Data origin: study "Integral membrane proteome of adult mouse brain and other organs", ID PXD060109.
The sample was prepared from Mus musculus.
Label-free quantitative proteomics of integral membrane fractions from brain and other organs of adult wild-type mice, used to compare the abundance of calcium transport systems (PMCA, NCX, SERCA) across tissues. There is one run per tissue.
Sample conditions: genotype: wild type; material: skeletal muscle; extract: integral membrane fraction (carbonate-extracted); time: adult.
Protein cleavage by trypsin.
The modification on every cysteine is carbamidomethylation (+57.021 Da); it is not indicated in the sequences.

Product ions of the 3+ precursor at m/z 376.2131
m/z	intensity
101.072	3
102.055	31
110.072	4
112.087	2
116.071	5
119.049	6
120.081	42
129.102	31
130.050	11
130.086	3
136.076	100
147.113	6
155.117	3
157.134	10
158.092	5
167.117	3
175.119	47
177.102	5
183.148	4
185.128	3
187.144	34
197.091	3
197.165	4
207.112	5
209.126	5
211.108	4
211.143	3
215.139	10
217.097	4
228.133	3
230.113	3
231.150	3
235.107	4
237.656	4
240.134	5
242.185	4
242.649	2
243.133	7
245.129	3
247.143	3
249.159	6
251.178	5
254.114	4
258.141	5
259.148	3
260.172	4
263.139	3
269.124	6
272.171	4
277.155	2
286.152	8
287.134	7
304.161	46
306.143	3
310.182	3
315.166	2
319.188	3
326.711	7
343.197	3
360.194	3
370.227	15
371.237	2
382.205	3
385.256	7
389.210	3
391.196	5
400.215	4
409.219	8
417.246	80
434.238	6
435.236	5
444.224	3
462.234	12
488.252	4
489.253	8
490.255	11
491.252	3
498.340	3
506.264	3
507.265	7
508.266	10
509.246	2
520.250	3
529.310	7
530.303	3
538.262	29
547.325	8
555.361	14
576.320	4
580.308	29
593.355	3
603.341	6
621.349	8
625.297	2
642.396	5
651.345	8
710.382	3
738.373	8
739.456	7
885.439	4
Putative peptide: LKFSAYLER, 0.99
Chemical formula: C53H83N13O14 | Theoretical neutral mass: 1125.6182 Da | Mass error: -0.7 ppm | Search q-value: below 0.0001 | From protein: Glycogen phosphorylase, muscle form (Pygm, Q9WUB3) | Residues: 544-552 | Organism: Mus musculus | Precursor neutral mass: 1125.617 Da | Order not shown by the fragments: L1-K2
What each peak is: imm(E) = 102.055; imm(R-NH3) = 112.087; imm(F) = 120.081; imm(Y) = 136.076; y1-NH3 = 158.092; y1 = 175.119; internal FS-CO = 207.112; y3^2+ = 209.126; internal LE-CO = 215.139; internal FS-H2O = 217.097; internal FS = 235.107; b2 = 242.185; internal LE = 243.133; internal YL-CO = 249.159; internal YL = 277.155; y2-H2O = 286.152; y2-NH3 = 287.134; y2 = 304.161; internal FSA = 306.143; y3-NH3 = 400.215; y3 = 417.246; internal KFSA = 434.238; b5-H2O = 529.310; b5-NH3 = 530.303; b5 = 547.325; y4 = 580.308; y5 = 651.345; b6 = 710.382; y6 = 738.373; y7 = 885.439